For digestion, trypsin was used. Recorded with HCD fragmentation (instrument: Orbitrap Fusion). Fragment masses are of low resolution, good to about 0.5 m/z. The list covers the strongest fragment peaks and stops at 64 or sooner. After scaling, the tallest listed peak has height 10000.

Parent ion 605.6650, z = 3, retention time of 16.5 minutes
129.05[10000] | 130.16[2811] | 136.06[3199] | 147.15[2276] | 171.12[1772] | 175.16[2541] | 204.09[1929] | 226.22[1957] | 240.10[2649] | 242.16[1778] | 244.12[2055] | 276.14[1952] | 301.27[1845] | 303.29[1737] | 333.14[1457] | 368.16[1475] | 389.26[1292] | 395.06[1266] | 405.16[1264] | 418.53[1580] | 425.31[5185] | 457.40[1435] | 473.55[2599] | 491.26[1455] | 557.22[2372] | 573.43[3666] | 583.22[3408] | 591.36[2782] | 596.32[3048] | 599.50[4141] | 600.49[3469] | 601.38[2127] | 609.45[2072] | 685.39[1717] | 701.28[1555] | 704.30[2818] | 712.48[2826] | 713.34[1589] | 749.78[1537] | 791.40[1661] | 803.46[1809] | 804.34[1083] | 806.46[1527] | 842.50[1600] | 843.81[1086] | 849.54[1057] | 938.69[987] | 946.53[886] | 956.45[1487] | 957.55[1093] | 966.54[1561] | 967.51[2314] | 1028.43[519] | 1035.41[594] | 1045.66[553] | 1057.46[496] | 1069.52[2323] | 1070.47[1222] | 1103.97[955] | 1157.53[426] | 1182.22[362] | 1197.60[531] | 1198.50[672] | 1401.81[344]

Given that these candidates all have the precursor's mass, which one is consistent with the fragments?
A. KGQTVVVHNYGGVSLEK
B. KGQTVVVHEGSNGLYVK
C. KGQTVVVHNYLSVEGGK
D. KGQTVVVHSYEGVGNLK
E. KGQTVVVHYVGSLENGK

Answer: E (KGQTVVVHYVGSLENGK). Totals of matched b and y ions: 11 for A, 11 for B, 12 for C, 10 for D and 14 for E.

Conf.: 99%
Identified fragments:
129.05 y1-H2O
425.31 b8²⁺
599.50 parent-H2O³⁺
136.06 immonium Y
596.32 b6-NH3
712.48 b7
704.30 y7
557.22 b16³⁺ or y16-H2O³⁺
147.15 y1
204.09 y2
803.46 y8
713.34 b7 M+1
966.54 y9
701.28 y13²⁺
749.78 b14²⁺
806.46 b15²⁺ or y15-H2O²⁺
843.81 y16²⁺
804.34 y8 M+1
849.54 b8